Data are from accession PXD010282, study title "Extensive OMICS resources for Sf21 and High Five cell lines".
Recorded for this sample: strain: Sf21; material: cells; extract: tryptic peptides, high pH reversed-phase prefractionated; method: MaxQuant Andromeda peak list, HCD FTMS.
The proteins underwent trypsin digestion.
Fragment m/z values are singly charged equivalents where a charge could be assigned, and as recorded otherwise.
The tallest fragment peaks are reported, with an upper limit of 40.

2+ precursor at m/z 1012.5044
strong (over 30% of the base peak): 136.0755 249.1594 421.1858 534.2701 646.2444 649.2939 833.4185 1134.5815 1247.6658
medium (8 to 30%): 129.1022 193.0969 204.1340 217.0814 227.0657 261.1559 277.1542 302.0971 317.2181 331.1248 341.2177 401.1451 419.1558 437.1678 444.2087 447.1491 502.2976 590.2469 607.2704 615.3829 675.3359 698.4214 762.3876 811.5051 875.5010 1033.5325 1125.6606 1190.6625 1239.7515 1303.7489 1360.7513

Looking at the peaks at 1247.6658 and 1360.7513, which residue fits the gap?
The spacing comes out at 113.0855. That corresponds to leucine or isoleucine (L/I), residue mass 113.0841.

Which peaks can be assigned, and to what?
y(2) (261.1559), y(3) (421.1858), y(4) (534.2701), y(5) (649.2939), y(6) (762.3876), y(7) (833.4185), y(9) (1033.5325), y(10) (1134.5815), y(11) (1247.6658), y(12) (1360.7513), b(3) (302.0971), y(1)-H2O (129.1022), b(2)-H2O (227.0657), b(4)-H2O (447.1491), b(6)-H2O (646.2444), a(2) (217.0814), imm(Y) (136.0755)

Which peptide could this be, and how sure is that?
EDGYQALITSIALDLC[+57.0215]NK - 99%

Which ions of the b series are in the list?
b3.